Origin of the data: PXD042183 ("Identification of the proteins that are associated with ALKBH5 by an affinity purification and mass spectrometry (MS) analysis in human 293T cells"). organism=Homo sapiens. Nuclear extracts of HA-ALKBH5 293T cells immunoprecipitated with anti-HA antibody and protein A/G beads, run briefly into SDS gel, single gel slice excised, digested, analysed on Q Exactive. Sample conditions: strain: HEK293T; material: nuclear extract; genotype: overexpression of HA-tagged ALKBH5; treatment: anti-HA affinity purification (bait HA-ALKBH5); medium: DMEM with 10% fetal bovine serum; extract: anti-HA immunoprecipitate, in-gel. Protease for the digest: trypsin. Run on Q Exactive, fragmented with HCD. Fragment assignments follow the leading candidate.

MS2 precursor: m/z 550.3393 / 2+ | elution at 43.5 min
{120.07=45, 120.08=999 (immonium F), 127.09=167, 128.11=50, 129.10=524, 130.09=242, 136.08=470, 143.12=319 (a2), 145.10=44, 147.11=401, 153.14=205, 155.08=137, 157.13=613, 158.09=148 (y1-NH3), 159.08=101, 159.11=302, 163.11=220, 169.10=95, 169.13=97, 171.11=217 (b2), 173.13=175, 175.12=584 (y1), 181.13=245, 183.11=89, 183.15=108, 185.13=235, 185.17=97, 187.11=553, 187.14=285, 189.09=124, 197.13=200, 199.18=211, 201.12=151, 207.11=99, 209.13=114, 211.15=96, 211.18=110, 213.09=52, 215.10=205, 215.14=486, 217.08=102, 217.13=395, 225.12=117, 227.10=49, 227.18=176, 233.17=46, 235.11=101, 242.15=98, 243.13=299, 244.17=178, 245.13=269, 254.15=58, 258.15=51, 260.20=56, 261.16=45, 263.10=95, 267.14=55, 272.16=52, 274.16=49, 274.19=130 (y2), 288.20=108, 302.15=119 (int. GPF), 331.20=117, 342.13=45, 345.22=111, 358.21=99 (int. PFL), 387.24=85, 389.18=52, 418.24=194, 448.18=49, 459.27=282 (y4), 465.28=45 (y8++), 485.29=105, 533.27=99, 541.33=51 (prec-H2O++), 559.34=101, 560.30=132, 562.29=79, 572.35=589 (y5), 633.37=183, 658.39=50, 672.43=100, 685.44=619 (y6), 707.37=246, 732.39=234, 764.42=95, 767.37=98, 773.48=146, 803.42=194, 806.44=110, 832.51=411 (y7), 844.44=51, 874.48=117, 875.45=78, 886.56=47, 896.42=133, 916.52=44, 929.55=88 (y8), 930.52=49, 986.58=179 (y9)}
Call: LGPFLLNAVR
P(correct): 0.99
Modifications: none | Molecular formula: C52H86N14O12 | Theoretical neutral mass: 1098.6550 Da | Error: +8.3 ppm | Backbone bonds with an ion: 8 of 9 | From protein: TRPM8 channel-associated factor 1 (TCAF1, Q9Y4C2)